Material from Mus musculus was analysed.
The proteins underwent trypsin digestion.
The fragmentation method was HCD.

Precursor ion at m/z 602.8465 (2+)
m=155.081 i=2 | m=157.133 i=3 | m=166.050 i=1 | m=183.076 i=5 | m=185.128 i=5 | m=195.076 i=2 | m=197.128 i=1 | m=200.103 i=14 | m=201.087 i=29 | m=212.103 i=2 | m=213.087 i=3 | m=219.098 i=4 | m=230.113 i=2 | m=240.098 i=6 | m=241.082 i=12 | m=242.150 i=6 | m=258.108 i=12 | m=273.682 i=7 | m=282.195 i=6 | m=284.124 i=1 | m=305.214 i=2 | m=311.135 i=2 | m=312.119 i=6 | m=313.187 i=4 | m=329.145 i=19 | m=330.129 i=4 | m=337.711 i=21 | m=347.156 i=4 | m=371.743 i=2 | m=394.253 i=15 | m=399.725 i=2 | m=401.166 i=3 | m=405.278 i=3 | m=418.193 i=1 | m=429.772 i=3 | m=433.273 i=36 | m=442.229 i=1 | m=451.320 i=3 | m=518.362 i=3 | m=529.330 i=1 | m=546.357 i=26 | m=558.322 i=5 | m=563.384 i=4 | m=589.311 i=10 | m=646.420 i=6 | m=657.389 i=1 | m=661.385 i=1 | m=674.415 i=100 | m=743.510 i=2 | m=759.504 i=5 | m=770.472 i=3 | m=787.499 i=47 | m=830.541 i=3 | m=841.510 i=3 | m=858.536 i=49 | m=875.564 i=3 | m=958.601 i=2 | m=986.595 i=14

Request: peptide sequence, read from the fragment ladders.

Given a precursor m/z of 602.8465 and a charge of 2+, the neutral mass equals 1203.678 Da.

y series, C-terminal end first, starting from the mass of water plus a proton (19.018):
y2 219.098: +200.080 = maybe A + E; order not shown
y3 347.156: +128.058 = Q
y4 418.193: +71.037 = A
Delta mass, final y ion to intact peptide (MH+): 786.49 = a gap of unknown composition

The b series goes from the N-terminus, and its starting value is a proton (1.007):
b1 433.273: +432.266 = Q with the terminal +304.21
b2 546.357: +113.084 = L/I
b3 674.415: +128.058 = Q
b4 787.499: +113.084 = L/I
b5 858.536: +71.037 = A
b6 986.595: +128.059 = Q
Subtracting water and the last b ion from MH+: 200.08 = maybe A + E; order not shown

These steps get as far as [+304.2071]-QLQLAQ[200.080], leaving the gaps open. Leu and Ile weigh the same, so both are written L.

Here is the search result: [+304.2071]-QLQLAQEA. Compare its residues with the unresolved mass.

EA accounts for the 200.080 gap (calc. 200.080).
The peptide's calculated mass is 1203.678 Da.

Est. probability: 99%
Explained peaks: 219.098 y2; 347.156 y3; 418.193 y4; 433.273 b1; 546.357 b2; 674.415 b3; 787.499 b4; 858.536 b5; 986.595 b6; 201.087 y2-18; 329.145 y3-18; 330.129 y3-17; 401.166 y4-17; 529.330 b2-17; 657.389 b3-17; 770.472 b4-17; 841.510 b5-17; 405.278 a1; 518.362 a2; 646.420 a3; 759.504 a4; 830.541 a5; 958.601 a6; 157.133 LA-28 internal; 185.128 LA internal; 200.103 AQ internal; 230.113 QE-28 internal; 240.098 QE-18 internal; 242.150 LQ internal; 258.108 QE internal; 313.187 QLA internal; 442.229 LAQE internal; 305.214 whole tag